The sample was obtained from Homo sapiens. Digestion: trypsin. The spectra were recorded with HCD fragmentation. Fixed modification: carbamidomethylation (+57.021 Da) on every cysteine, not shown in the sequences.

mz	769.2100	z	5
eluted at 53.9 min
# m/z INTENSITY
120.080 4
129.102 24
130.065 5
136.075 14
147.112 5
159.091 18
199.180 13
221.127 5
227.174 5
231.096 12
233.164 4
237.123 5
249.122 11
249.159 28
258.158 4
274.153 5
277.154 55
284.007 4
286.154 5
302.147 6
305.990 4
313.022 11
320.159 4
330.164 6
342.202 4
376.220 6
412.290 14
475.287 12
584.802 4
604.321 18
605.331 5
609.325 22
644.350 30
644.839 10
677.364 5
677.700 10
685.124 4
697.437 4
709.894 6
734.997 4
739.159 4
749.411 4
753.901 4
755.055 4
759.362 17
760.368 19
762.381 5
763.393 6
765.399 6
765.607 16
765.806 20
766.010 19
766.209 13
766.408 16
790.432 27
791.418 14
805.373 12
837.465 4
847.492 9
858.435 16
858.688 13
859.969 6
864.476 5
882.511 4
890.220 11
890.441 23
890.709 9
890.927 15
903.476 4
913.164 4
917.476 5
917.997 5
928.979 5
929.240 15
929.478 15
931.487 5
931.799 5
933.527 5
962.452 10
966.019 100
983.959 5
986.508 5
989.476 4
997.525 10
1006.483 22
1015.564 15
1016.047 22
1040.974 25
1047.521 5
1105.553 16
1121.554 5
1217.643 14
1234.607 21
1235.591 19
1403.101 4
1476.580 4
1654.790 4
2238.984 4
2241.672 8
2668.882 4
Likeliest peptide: KGLIPAYHRVIMAELATKN[Deamidated]SKWVEVDTWESLQK (highly likely, 85%); KGLIPAYHRVIMAELATKNSKWVEVDTWESLQK with an M+1 precursor (less likely, 5%)
The 1 Da shift has two readings: isotope or deamidation.
Modified residues: deamidation on N19 | Theoretical neutral mass: 3841.0237 Da | Precursor error: -2.6 ppm | Matched intensity: 28% | Backbone bonds with an ion: 10 of 32 | From protein: Nicotinamide/nicotinic acid mononucleotide adenylyltransferase 1 (NMNAT1, Q9HAN9) | Location: 58-90
Fragment annotation (first sequence): 790.432 (b14++) | 129.102 (y1-H2O+) | 1006.483 (y8+) | 1234.607 (y10+) | 765.806 (precursor-NH3^5) | 760.368 (y12++) | 766.010 (precursor-NH3^5 isotope) | 159.091 (immonium W) | 604.321 (y5+) | 766.408 (precursor-NH3^5 3rd isotope) | 765.607 (precursor-H2O^5) | 1105.553 (y9+) | 136.075 (immonium Y) | 412.290 (b4+) | 766.209 (precursor-NH3^5 2nd isotope) | 475.287 (y4+) | 330.164 (int(ESL)) | 147.112 (y1+) | 755.055 (y19+++) | 882.511 (b16++) | 913.164 (b24+++)